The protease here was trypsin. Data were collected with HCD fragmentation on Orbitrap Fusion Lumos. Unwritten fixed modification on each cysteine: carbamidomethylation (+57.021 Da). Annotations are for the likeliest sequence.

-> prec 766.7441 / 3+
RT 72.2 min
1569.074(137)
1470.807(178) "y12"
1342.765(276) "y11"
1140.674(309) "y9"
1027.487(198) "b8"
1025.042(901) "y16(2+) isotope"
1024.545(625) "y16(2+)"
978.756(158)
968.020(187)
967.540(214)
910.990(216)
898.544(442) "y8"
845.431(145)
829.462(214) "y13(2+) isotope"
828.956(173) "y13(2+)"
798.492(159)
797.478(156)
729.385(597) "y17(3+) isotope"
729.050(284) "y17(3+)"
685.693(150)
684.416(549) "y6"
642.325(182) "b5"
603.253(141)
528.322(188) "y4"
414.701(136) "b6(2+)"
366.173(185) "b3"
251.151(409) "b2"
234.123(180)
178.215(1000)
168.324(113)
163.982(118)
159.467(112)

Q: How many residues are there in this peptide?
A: Number of residues: 18.

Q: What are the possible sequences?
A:
#1 LHDLYWQAMK(gg)TLGVQRPK, 99%